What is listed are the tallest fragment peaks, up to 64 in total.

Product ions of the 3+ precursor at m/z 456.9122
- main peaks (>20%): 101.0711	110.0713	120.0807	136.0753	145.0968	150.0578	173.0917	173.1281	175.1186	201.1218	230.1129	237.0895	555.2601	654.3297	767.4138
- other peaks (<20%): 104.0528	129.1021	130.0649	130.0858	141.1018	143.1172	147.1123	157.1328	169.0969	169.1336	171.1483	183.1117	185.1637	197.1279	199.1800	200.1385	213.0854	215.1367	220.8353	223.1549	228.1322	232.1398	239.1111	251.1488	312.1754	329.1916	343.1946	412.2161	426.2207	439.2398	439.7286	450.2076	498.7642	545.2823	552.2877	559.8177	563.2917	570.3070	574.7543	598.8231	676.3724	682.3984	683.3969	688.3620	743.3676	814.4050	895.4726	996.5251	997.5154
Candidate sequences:
1. TASLTQLVENHR (confident)
Monoisotopic mass: 1367.7157 Da
Error: -0.7 ppm
Backbone bonds with an ion: 9 of 11
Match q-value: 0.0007
Measured neutral mass: 1367.715 Da
Peak labels: 101.0711 -> Imm-Q; 110.0713 -> Imm-H; 145.0968 -> a2; 173.0917 -> b2; 175.1186 -> y1; 312.1754 -> y2; 343.1946 -> internal LTQ; 426.2207 -> y3; 439.7286 -> y7-NH3++; 498.7642 -> y8++; 555.2601 -> y4; 598.8231 -> y10++; 654.3297 -> y5; 767.4138 -> y6; 895.4726 -> y7; 996.5251 -> y8

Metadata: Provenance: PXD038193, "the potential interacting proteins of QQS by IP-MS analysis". The sample is from Arabidopsis thaliana. Conditions of this sample: material: anthers; time: flower stage 12-15; genotype: QQS overexpression (35S:QQS-Flag); extract: anti-FLAG immunoprecipitation. The sample was digested using trypsin. Fragment spectra were generated by HCD and measured on LTQ.